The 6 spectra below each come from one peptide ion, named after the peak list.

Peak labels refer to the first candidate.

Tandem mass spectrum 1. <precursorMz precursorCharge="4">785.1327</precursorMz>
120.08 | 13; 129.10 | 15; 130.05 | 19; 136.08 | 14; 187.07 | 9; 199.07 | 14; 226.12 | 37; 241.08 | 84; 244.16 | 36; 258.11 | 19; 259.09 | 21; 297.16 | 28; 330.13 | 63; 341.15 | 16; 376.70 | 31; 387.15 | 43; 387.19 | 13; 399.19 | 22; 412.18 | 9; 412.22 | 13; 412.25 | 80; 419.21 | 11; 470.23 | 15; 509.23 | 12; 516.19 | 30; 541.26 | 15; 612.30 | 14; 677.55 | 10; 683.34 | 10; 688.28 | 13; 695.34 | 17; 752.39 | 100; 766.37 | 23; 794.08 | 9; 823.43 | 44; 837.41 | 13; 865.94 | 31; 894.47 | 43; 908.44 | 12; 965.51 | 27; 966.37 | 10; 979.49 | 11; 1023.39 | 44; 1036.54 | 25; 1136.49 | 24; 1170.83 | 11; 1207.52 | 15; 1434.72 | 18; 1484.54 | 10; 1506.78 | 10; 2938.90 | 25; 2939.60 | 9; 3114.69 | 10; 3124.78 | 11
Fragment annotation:
y1-H2O 129.10
b1 130.05
int(GE) 187.07
int(PQ) 226.12
b2-H2O 241.08
y2 244.16
int(EAG) 258.11
b2 259.09
int(PQA) 297.16
b3 330.13
int(PQD) 341.15
y7++ 376.70
b4 387.15
int(APTE) 399.19
int(APQD) 412.18
y8++ 412.22
y4 412.25
int(PTEAA) 470.23
int(PQDPA) 509.23
b5 516.19
int(PTEAAA) 541.26
b7 688.28
y7 752.39
y8 823.43
y18++ 865.94
y9 894.47
y10 965.51
y11 1036.54
y15 1434.72
Leading candidate: (ac)-SEAGEATTTTTTTLPQAPTEAAAAAPQDPAPK [90%]
PTMs: acetylation on the N-terminus
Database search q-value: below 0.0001

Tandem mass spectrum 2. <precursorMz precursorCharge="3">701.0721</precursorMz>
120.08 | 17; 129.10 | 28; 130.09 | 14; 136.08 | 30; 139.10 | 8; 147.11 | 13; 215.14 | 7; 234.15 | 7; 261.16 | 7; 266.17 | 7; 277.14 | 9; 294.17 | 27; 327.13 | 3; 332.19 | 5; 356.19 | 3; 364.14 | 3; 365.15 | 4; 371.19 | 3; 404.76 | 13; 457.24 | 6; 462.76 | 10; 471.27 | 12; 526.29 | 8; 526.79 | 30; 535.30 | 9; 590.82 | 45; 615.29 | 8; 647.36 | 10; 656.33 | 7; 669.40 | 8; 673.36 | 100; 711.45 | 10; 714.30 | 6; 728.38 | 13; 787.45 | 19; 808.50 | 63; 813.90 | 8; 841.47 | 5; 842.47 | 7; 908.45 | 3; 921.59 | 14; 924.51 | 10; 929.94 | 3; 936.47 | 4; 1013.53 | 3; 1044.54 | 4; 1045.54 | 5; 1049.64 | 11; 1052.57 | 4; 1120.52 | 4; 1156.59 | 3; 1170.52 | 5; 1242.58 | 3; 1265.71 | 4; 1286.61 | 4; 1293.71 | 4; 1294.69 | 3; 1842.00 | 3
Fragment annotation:
imm F 120.08
y7++ 404.76
b8++ 462.76
b9++ 526.79
b10++ 590.82
b11++ 647.36
y6 711.45
b7 787.45
y7 808.50
y8 921.59
b8 924.51
y9 1049.64
b9 1052.57
a11 1265.71
b11 1293.71
Leading candidate: RFVLVGDHQQLPPLVLNR [90%]
PTMs: none
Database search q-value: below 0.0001

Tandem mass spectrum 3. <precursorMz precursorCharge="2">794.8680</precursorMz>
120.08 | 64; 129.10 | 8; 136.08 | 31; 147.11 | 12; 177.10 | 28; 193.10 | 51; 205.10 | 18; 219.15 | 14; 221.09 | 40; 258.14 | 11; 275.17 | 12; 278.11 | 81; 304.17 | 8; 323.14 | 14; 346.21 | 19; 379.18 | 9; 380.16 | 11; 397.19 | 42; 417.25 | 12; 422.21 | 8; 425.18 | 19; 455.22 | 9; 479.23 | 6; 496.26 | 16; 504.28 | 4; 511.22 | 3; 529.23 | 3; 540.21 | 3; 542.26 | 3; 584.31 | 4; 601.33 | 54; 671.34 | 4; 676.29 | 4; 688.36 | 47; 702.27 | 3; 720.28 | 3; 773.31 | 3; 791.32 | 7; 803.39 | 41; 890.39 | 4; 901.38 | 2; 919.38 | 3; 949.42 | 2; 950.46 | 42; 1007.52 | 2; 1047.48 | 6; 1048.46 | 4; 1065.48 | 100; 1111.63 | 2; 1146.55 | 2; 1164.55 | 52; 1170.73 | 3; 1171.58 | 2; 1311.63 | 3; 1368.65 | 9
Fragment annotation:
imm F 120.08
y1-H2O 129.10
imm Y 136.08
y1 147.11
int(GF-CO) 177.10
a2 193.10
int(GF) 205.10
b2 221.09
y2-NH3 258.14
y2 275.17
b3 278.11
int(GFV) 304.17
y3 346.21
a4 397.19
y4 417.25
b4 425.18
int(PSAAQ) 455.22
y5 504.28
y6-NH3 584.31
y6 601.33
y7-NH3 671.34
y7 688.36
y8 803.39
y9 950.46
y10-H2O 1047.48
y10-NH3 1048.46
y10 1065.48
y11-H2O 1146.55
y11 1164.55
y12 1311.63
y13 1368.65
Leading candidate: GYGFVDFDSPSAAQK [99%]
PTMs: none
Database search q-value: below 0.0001

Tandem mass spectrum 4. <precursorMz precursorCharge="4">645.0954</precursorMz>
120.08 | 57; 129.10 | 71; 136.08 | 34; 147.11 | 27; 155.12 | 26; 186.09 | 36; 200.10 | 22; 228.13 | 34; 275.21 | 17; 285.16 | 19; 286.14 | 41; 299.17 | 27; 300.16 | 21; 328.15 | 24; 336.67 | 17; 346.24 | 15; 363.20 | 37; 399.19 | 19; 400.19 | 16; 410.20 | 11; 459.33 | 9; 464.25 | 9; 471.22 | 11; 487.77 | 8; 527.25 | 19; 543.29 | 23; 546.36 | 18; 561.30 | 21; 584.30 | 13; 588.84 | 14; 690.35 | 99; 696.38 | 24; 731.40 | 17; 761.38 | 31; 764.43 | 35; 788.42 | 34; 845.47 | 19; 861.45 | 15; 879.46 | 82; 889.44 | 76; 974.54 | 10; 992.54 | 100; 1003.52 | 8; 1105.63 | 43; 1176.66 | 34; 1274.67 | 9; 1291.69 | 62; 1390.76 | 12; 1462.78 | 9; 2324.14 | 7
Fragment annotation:
y1-H2O 129.10
imm Y 136.08
y1 147.11
int(NA) 186.09
int(AQ) 200.10
int(LN) 228.13
y2 275.21
int(NAV) 285.16
int(AVD) 286.14
int(LNA) 299.17
int(DAL) 300.16
int(PTE) 328.15
b6-H2O++ 336.67
y3 346.24
b3 363.20
int(APTE) 399.19
int(NAVD) 400.19
y4 459.33
y9-H2O++ 487.77
int(PTEAQ) 527.25
b5-H2O 543.29
y5 546.36
b5 561.30
y11++ 588.84
b6 690.35
y14++ 731.40
b7 761.38
y7 764.43
y15++ 788.42
y8-H2O 861.45
y8 879.46
b8 889.44
y9-H2O 974.54
y9 992.54
y10 1105.63
y11 1176.66
y12-NH3 1274.67
y12 1291.69
y13 1390.76
Leading candidate: KYAPTEAQLNAVDALIDSMSLAKK [99%]
PTMs: none
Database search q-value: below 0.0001

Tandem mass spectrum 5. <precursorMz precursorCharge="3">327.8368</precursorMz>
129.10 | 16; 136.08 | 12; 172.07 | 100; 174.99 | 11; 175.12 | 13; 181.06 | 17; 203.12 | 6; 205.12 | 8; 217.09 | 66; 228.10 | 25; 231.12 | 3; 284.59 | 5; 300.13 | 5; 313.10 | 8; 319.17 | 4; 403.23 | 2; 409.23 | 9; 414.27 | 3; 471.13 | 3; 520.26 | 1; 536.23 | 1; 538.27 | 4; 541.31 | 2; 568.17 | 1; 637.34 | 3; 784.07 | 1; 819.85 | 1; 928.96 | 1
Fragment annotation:
y1 175.12
y3++ 205.12
y5++ 319.17
y3 409.23
y4-H2O 520.26
y4 538.27
y5 637.34
Leading candidate: NVMVEPHR [90%]
PTMs: none
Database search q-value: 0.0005

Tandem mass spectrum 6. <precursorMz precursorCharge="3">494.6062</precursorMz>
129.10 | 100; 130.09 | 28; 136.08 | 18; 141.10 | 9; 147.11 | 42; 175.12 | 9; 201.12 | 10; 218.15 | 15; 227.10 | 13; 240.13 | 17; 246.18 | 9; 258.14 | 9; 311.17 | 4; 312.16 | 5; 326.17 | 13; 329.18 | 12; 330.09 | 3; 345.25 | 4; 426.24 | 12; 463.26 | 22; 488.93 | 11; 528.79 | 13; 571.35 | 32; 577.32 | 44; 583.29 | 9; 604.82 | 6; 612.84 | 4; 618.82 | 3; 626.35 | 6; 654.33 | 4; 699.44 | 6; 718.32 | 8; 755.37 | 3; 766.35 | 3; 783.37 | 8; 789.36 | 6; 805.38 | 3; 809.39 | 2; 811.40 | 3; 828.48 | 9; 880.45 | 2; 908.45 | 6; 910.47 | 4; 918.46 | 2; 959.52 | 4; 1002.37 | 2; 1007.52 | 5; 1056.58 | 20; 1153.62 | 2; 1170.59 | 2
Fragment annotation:
y1-H2O 129.10
y1-NH3 130.09
y1 147.11
int(PE) 227.10
b2-H2O 240.13
y2 246.18
b2 258.14
b3-H2O 311.17
b3-NH3 312.16
int(PEV) 326.17
b3 329.18
y3 345.25
b4 426.24
prec-NH3+++ 488.93
y9++ 528.79
y5 571.35
y10++ 577.32
int(PPMEK) 583.29
y11++ 612.84
b11++ 618.82
b6 654.33
y6 699.44
b7-NH3 766.35
b7 783.37
y7 828.48
y8 959.52
y9 1056.58
y10 1153.62
Leading candidate: KEAPPMEKPEVVK [99%]
PTMs: none
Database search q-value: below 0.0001

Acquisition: The origin of the sample is Homo sapiens. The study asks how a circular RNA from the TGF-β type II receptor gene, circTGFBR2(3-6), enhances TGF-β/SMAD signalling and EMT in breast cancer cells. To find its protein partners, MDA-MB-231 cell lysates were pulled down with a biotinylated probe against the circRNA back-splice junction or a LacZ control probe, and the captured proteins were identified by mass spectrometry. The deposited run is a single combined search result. The sample: strain: MDA-MB-231; material: cell lysate; extract: RNA pull-down with biotinylated antisense probe, on-bead tryptic digest. The digesting enzyme was trypsin. Measured on Orbitrap Exploris 480 (HCD).